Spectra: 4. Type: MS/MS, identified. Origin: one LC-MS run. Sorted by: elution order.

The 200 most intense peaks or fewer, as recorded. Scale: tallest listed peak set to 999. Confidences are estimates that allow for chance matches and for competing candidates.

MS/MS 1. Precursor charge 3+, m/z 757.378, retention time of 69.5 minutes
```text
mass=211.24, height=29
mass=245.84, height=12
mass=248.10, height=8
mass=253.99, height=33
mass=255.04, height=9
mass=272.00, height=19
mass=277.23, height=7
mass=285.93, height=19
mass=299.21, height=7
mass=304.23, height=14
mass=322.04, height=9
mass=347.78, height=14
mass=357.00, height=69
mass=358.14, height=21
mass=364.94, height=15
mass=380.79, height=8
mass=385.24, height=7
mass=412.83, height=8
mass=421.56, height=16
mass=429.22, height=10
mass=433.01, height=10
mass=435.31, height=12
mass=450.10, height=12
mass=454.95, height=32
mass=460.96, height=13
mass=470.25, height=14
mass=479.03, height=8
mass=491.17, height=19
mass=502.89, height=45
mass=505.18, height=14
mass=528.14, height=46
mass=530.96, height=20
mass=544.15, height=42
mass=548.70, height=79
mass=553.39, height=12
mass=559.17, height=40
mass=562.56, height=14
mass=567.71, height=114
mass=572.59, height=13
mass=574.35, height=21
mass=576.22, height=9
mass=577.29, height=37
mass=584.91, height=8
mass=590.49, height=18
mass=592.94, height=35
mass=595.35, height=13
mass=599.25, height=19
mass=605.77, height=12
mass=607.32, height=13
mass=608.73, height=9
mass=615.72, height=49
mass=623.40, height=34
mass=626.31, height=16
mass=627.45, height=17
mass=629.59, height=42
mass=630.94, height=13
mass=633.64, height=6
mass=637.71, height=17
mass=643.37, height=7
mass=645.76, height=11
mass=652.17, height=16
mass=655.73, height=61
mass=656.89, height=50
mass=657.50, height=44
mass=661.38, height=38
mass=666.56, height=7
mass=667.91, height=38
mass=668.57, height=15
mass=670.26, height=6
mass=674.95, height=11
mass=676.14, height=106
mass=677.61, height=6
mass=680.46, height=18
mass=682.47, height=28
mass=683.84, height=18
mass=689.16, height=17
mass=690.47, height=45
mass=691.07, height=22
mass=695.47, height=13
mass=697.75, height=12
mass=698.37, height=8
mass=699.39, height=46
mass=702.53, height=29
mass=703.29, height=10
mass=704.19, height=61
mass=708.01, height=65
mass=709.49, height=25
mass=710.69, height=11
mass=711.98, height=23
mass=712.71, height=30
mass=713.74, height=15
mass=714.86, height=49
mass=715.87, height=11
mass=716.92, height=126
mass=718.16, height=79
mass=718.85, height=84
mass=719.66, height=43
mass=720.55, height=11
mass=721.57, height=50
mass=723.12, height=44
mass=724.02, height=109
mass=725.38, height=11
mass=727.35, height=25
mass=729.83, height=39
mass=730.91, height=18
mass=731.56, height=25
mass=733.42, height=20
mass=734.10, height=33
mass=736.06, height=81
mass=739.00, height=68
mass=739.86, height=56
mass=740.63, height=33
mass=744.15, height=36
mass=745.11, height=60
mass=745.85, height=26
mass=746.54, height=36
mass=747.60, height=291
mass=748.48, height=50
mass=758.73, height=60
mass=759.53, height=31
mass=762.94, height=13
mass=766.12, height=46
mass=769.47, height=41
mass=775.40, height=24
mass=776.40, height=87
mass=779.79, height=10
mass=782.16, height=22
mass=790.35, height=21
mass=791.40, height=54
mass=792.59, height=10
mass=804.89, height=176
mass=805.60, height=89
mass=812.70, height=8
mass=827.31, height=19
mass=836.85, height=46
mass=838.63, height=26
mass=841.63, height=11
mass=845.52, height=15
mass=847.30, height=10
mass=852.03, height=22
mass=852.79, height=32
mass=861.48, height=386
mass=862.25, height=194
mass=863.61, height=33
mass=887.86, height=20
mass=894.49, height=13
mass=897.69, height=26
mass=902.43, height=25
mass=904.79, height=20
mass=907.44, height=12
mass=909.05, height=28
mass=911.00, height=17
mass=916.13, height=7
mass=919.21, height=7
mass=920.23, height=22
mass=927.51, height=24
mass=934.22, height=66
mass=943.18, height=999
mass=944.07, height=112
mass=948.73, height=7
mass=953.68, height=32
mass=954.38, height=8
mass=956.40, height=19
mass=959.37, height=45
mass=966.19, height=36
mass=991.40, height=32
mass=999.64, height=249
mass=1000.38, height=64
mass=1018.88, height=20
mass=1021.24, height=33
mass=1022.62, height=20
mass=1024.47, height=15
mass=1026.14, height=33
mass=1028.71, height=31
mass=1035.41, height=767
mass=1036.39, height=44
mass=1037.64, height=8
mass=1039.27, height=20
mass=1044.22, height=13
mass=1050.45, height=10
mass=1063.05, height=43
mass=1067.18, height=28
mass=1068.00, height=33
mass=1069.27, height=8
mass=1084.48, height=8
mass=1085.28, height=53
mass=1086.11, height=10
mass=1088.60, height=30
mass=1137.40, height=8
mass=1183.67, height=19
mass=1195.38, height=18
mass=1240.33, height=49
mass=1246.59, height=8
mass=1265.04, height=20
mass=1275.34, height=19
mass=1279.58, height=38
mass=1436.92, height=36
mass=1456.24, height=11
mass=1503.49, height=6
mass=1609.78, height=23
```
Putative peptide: VTAIYLDGSSEPLSRDDTTTK at M+1 (confidence 0.99)
Order not fixed by the main ion series: S9-E11, P12-K21
Assigned peaks: 567.71 = y10^2+ | 661.38 = b6 | 718.85 = y13^2+ | 724.02 = y20^3+ | 747.60 = y14^2+ | 776.40 = b7 | 804.89 = y15^2+ | 861.48 = y16^2+ | 943.18 = y17^2+ | 999.64 = y18^2+ | 1035.41 = y19^2+

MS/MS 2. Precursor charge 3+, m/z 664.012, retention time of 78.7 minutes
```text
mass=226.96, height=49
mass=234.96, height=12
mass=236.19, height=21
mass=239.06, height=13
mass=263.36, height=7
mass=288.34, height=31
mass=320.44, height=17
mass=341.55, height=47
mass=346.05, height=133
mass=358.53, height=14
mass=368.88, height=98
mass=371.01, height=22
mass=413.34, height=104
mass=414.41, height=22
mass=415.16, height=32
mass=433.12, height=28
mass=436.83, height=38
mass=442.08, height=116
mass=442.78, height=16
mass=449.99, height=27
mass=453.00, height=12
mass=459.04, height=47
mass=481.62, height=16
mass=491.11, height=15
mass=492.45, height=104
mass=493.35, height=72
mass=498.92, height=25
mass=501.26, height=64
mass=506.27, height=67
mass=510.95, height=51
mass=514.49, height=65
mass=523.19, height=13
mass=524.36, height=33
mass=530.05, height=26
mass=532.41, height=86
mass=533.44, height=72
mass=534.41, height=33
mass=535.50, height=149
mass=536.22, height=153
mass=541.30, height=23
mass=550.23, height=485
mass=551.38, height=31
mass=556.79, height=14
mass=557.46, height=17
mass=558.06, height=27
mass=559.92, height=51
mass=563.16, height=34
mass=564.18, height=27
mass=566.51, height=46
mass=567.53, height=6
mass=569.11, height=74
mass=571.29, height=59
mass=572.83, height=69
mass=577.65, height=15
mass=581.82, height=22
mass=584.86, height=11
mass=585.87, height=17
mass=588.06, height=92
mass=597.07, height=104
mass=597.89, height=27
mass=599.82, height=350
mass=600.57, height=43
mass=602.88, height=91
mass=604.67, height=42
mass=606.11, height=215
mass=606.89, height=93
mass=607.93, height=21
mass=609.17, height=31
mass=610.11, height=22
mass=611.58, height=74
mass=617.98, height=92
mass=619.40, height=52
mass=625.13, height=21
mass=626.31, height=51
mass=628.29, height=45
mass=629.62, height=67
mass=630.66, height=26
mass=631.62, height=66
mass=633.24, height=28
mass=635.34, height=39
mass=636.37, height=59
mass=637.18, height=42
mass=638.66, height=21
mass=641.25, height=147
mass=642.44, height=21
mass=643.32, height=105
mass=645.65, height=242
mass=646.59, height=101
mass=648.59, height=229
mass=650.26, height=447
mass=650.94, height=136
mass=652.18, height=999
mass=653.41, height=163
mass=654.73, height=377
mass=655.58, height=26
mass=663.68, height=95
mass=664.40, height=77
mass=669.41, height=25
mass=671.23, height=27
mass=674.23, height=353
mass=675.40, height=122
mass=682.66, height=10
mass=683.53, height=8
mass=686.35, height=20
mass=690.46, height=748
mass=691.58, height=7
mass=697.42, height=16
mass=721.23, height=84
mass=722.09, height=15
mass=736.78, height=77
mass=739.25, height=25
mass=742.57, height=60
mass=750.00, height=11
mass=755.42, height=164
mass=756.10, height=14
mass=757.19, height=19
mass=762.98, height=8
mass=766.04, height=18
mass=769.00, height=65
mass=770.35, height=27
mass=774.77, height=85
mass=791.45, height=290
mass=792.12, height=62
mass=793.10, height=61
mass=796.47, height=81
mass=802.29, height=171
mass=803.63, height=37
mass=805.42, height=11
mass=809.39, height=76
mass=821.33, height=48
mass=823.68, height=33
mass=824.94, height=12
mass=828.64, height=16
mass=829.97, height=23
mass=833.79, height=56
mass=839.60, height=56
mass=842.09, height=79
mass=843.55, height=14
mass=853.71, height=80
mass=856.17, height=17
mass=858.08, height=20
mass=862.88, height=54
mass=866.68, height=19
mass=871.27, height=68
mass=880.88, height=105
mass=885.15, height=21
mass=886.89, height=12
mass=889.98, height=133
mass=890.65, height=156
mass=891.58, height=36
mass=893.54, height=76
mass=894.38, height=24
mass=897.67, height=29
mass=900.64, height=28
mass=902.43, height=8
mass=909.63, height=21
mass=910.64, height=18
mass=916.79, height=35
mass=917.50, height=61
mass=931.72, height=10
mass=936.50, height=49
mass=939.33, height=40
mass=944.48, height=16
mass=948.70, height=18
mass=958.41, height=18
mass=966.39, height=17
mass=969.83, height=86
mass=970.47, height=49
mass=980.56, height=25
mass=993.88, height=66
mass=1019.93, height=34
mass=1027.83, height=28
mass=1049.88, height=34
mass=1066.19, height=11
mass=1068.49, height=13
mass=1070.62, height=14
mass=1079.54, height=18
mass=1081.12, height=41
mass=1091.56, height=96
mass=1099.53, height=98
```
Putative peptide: GVDGLKTAEVEVTPDMTVK at M+1 (confidence 0.85); or something unlisted (confidence 0.15)
Order not fixed by the main ion series: G1-L5, K6-A8, E9-V10, P14-K19
Assigned peaks: 442.08 = b5 | 550.23 = b11^2+ | 599.82 = b12^2+ | 650.26 = b13^2+ | 690.46 = y6 | 691.58 = y6 M+1 | 742.57 = b8 | 774.77 = y14^2+ | 791.45 = y7 | 890.65 = y8 | 891.58 = y8 M+1 | 970.47 = b10 | 1099.53 = b11

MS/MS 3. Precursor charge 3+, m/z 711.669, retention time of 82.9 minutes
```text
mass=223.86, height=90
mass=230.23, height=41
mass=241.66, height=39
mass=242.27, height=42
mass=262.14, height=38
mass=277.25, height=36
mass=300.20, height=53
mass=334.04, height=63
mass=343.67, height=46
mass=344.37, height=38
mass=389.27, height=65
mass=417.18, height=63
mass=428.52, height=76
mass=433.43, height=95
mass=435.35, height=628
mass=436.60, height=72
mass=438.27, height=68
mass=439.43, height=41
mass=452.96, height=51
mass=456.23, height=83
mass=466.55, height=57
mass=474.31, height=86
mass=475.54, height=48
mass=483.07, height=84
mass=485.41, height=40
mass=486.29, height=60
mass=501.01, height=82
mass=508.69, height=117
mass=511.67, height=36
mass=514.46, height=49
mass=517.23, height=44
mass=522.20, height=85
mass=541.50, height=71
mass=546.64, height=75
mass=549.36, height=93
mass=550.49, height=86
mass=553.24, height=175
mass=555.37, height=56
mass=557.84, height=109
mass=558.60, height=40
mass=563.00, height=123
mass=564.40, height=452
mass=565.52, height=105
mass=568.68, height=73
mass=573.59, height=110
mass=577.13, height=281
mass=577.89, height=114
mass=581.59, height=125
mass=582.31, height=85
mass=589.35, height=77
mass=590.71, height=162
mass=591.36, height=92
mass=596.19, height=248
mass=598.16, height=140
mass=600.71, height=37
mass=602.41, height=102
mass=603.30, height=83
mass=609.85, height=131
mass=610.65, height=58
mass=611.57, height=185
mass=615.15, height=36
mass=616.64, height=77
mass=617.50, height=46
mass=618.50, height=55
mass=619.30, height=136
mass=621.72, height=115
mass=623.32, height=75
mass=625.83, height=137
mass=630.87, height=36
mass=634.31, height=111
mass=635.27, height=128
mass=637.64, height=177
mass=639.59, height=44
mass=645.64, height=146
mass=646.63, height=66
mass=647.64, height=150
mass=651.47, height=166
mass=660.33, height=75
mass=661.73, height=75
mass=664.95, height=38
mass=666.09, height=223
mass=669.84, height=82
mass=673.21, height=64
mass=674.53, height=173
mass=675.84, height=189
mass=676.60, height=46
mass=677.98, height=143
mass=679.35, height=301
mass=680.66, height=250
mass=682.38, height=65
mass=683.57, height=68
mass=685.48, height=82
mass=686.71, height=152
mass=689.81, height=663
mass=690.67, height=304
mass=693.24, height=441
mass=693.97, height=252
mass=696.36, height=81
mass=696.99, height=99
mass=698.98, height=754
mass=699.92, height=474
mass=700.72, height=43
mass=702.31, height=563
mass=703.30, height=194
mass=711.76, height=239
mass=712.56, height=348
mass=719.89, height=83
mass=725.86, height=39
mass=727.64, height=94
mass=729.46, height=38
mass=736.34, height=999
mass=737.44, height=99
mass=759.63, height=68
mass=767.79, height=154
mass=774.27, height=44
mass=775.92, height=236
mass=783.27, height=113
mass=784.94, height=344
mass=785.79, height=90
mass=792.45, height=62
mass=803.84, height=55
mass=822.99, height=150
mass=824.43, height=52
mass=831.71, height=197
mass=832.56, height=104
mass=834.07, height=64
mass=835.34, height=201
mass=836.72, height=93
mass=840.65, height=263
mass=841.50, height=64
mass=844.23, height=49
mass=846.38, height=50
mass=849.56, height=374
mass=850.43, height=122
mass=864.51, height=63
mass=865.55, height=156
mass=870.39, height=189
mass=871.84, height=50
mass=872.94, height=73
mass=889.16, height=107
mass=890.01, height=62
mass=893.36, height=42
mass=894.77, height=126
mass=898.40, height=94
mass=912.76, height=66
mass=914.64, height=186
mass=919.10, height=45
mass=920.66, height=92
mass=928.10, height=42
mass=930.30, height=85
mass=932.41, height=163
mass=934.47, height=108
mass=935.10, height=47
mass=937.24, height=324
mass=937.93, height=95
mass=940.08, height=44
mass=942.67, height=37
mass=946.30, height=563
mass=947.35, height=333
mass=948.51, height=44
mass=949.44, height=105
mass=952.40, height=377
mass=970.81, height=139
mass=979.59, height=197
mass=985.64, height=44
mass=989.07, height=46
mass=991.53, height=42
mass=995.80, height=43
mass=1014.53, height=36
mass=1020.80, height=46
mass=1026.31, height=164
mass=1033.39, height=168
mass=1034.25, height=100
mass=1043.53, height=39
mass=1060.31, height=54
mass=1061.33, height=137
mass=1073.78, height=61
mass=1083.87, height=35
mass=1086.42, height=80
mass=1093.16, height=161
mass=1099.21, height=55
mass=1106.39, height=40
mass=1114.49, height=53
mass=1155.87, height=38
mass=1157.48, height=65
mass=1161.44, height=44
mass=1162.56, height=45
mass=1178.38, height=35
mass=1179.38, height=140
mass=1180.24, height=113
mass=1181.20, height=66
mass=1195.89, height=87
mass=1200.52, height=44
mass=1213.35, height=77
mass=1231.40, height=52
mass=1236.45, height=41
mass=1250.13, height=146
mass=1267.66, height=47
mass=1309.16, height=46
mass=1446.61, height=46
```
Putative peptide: LQNSDKVFTFSEGDEPYR at M+1 (confidence 0.99)
Order not fixed by the main ion series: L1-Q2, N3-K6, T9-F10, P16-Y17
Assigned peaks: 242.27 = b2 | 433.43 = y7^2+ | 435.35 = y3 | 564.40 = y4 | 565.52 = y4 M+1 | 634.31 = b11^2+ | 674.53 = y11^2+ | 679.35 = y5 | 698.98 = b12^2+ | 727.64 = b13^2+ | 736.34 = y6 | 737.44 = y6 M+1 | 784.94 = b14^2+ | 849.56 = b15^2+ | 865.55 = y7 | 889.16 = y15^2+ or b16-H2O^2+ | 932.41 = b8 | 946.30 = y16^2+ | 952.40 = y8 | 979.59 = b17^2+ | 1200.52 = y10 | 1267.66 = b11 | 1446.61 = y12

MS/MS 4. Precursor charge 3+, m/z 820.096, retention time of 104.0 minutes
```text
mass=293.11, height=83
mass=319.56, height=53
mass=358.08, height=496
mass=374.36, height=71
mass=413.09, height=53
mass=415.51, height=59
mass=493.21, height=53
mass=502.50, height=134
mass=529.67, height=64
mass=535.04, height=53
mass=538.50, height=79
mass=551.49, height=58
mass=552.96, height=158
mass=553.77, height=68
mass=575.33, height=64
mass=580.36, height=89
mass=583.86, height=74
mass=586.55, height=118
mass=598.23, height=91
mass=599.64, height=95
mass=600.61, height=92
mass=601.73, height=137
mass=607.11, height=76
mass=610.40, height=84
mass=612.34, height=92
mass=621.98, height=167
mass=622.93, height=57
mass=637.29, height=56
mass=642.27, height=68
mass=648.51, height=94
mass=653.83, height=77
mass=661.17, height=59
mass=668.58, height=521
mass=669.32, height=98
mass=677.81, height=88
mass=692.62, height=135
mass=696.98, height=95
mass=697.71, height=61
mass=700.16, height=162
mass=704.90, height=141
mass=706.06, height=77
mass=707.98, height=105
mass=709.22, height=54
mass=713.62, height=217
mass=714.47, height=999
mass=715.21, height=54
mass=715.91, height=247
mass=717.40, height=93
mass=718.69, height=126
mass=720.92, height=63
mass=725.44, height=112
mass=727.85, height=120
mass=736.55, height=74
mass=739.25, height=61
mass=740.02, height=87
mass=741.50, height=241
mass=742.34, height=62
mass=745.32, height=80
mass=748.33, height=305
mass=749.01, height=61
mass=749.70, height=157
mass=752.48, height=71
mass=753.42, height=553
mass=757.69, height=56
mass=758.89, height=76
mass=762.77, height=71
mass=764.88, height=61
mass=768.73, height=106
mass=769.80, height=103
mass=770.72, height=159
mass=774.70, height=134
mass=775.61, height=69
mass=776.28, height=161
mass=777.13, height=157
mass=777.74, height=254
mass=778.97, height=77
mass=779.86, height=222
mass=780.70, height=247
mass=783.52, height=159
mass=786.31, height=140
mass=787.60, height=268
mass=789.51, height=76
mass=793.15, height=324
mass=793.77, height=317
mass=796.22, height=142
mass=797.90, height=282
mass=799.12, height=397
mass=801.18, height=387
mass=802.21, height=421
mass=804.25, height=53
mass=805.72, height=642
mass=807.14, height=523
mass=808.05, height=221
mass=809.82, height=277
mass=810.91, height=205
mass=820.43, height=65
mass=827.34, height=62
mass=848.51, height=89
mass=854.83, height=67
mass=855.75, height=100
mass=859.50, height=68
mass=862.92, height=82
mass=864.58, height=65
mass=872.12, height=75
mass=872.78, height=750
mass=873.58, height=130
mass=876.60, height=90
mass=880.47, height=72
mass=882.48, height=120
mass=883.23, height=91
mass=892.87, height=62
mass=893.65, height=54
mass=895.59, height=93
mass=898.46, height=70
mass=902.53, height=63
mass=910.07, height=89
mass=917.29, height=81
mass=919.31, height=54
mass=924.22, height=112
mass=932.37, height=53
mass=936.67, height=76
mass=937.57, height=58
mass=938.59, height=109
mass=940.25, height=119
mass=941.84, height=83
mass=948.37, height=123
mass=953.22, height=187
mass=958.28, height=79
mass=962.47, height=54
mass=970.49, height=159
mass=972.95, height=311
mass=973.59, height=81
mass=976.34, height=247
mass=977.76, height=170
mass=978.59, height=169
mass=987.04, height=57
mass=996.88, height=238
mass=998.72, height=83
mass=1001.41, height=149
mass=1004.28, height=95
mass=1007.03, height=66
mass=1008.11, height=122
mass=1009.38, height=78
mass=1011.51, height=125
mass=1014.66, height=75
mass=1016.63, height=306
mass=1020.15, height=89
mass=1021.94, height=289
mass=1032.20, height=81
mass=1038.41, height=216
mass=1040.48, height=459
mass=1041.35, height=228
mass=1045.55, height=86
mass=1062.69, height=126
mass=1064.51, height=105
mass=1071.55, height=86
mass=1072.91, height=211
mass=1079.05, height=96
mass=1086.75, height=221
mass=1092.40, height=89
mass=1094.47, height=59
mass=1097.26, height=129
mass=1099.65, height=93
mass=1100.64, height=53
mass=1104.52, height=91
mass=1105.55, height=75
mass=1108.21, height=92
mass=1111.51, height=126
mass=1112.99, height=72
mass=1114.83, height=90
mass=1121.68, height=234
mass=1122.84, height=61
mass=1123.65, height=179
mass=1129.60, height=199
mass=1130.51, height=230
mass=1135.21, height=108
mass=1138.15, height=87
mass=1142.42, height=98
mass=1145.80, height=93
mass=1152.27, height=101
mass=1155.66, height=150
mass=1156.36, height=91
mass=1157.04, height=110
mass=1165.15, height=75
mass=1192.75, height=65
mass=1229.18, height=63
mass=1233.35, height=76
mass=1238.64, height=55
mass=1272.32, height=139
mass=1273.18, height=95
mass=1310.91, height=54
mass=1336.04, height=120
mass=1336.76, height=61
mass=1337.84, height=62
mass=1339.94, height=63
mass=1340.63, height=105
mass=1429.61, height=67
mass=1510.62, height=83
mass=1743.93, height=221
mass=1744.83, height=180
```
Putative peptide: KAHELDLLTTPYVFDPDQARK at M+1 (confidence 0.99)
Order not fixed by the main ion series: H3-L5, L7-T10, Y12-V13, F14-D15, P16-Q18, A19-K21
Assigned peaks: 358.08 = y6^2+ | 374.36 = y3 | 610.40 = b11^2+ | 668.58 = y11^2+ | 714.47 = y6 | 741.50 = b13^2+ | 753.42 = y19^3+ | 872.78 = b15^2+ | 882.48 = y15^2+ | 902.53 = b8-H2O | 940.25 = y16^2+ | 976.34 = y8 | 1129.60 = y19^2+ | 1156.36 = b20^2+ or y20-H2O^2+ | 1165.15 = y20^2+ | 1238.64 = y10 | 1743.93 = b15 | 1744.83 = b15 M+1

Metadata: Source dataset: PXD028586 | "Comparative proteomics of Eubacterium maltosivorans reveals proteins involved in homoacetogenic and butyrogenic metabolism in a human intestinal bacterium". Sample origin: Eubacterium maltosivorans. Proteolysis was carried out with trypsin. Which instrument and fragmentation? LTQ Orbitrap and CID. Expect fragment mass errors of up to 0.5 m/z.